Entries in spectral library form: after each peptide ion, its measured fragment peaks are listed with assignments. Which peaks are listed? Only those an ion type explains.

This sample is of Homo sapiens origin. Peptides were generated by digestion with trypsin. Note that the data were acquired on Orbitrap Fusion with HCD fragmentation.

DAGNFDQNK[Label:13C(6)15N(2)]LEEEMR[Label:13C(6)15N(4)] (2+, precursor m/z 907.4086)
(1309.622,7102) "y10"; (1194.589,4568) "y9"; (1066.530,5904) "y8"
(898.909,5253) "precursor-17(2+)"; (849.899,5927) "y14(2+)"; (816.384,9999) "y6"
(814.370,4976) "y13(2+)"; (703.295,8432) "y5"; (505.202,3603) "b5"
(316.169,6699) "y2"
Confidence in the match: 0.99

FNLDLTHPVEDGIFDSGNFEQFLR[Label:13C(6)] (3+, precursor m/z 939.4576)
(1451.716,2676) "b13"; (1434.693,638) "b13-17"; (1423.718,737) "a13"
(1365.651,4426) "y11"; (1348.623,660) "y11-17"; (1338.631,4111) "b12"
(1321.616,644) "b12-17"; (1281.627,623) "b11"; (1218.585,5165) "y10"
(1201.553,1687) "y10-17"; (1200.566,808) "y10-18"; (1166.585,809) "b10"
(1103.560,6674) "y9"; (1086.539,805) "y9-17"; (1037.550,811) "b9"
(1020.514,1229) "b9-17"; (1016.523,5712) "y8"; (999.498,723) "y8-17"
(959.505,3298) "y7"; (845.462,4443) "y6"; (841.422,2729) "b7"
(823.404,1261) "b7-18"; (813.425,1112) "a7"; (726.365,492) "b13(2+)"
(698.393,4419) "y5"; (686.350,876) "b6-18"; (674.820,490) "y11-17(2+)"
(669.819,517) "b12(2+)"; (661.307,566) "b12-17(2+)"; (569.349,2917) "y4"
(552.317,526) "y4-17"; (498.222,749) "internal PVEDG"; (490.231,614) "b4"
(467.224,462) "internal DLTH"; (441.293,2064) "y3"; (350.135,449) "internal FDS"
(294.223,1315) "y2"; (262.118,4284) "b2"; (245.092,1406) "b2-17"
(234.123,444) "a2"; (228.133,812) "internal NL"; (215.138,467) "internal LT"
(197.128,633) "internal PV"; (187.143,469) "internal LT-28"; (181.139,1863) "y1"
(169.133,532) "internal PV-28"; (120.081,9999) "F immonium"
Confidence in the match: 0.99

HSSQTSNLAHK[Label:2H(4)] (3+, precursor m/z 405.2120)
(673.400,3683) "y6"; (586.362,5211) "y5"; (523.226,4082) "b5-18"
(472.321,6674) "y4"; (440.190,9193) "b4"; (422.175,3950) "b4-18"
(359.235,6059) "y3"; (322.188,4565) "internal LAH"; (312.132,2522) "b3"
(305.632,2769) "b6-18(2+)"; (294.120,4353) "b3-18"; (288.198,8394) "y2"
(270.188,6577) "y2-18"; (262.116,3073) "b5-18(2+)"; (225.097,9999) "b2"
(207.088,2376) "b2-18"; (151.138,2785) "y1"; (134.111,2159) "y1-17"
(133.128,5121) "y1-18"
Confidence in the match: 0.99

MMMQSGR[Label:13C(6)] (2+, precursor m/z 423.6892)
(715.330,4577) "y6"; (584.292,9999) "y5"; (567.266,347) "y5-17"
(453.251,2534) "y4"; (436.224,641) "y4-17"; (435.239,630) "y4-18"
(325.191,1111) "y3"; (308.165,573) "y3-17"; (263.088,951) "b2"
(260.105,504) "internal MQ"; (238.160,265) "y2"; (235.093,2768) "a2"
(181.138,834) "y1"; (164.112,551) "y1-17"
Confidence in the match: 0.99